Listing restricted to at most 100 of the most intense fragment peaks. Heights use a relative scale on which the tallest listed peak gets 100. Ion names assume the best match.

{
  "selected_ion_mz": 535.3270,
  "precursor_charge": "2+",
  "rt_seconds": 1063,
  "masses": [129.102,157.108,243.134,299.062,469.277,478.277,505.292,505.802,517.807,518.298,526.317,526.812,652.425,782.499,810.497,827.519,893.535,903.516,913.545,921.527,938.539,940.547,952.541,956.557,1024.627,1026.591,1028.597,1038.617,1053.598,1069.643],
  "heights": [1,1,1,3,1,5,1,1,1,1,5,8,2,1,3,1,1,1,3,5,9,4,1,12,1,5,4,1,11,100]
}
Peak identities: {"913.545": "y9", "652.425": "b6", "810.497": "b8 +SA", "938.539": "b9 +Q", "243.134": "y2-NH3", "921.527": "b9-NH3", "782.499": "a8", "526.317": "p-H2O^2", "526.812": "p-NH3^2", "1069.643": "p"}
Potential peptides:
* RPAAKKSAQL, probability 0.90
Modifications: none | Elemental formula: C46H84N16O13 | Calculated monoisotopic mass: 1068.6404 Da | Backbone bonds with an ion: 4 of 9 | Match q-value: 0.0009 | Protein match: Proton-activated chloride channel (PACC1, Q9H813) | Protein's organism: Homo sapiens | Neutral mass: 1068.639 Da | Residues the ladder does not order: P2-K6, S7-A8

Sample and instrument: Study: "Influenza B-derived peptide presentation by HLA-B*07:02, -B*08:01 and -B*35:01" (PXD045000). Sample from Homo sapiens. Sample conditions: strain: C1R.B*07:02; material: B-lymphoblastoid cells; genotype: transfected with HLA-B*07:02; treatment: uninfected; extract: HLA class I peptides immunopurified with W6/32 antibody; fraction: pool 6. No digest: the peptides were measured without adding a protease. Acquired on Q Exactive.